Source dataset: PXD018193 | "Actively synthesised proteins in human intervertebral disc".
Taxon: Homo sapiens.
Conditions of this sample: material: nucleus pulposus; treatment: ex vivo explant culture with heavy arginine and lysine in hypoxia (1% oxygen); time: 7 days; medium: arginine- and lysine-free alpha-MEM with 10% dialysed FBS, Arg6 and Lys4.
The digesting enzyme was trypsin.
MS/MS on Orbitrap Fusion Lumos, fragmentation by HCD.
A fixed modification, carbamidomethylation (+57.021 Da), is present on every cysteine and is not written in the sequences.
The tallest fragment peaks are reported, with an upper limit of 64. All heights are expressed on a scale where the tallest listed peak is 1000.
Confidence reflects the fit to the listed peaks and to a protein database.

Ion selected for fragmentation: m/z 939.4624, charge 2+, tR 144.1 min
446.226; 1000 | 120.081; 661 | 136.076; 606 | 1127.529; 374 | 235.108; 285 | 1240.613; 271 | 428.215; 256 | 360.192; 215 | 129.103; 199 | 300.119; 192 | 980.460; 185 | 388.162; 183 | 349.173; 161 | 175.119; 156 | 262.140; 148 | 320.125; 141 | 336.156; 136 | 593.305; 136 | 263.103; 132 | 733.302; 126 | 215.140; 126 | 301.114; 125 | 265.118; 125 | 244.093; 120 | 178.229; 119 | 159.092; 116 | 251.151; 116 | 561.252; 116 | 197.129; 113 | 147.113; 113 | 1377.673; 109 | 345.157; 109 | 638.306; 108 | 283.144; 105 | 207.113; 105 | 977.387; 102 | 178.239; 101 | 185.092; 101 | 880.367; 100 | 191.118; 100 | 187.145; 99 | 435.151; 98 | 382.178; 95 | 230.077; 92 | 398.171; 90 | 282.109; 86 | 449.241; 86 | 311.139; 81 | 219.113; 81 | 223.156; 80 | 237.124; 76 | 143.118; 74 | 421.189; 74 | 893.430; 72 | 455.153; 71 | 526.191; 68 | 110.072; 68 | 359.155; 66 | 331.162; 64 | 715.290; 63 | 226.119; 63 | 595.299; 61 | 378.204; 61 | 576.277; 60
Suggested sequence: (carb)-TWGLHLFSWNPSYAR, probability 85%
PTMs: carbamylation on the N-terminus
Chemical formula: C89H120N24O22
Monoisotopic mass: 1876.9009 Da
Precursor error: +5.0 ppm
Matched intensity: 33%
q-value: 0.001
Protein match: Lactadherin (MFGE8, Q08431)
Residues whose order the peaks leave open: T1-G3, W9-N10, P11-A14
Identified fragments: F immonium at 120.081, Y immonium at 136.076, y9 at 1127.529, y10 at 1240.613, y8 at 980.460, b3 at 388.162, y1 at 175.119, y5 at 593.305, W immonium at 159.092, y11 at 1377.673, b5 at 638.306, internal-FSW at 421.189, y7 at 893.430, H immonium at 110.072, y5-NH3 at 576.277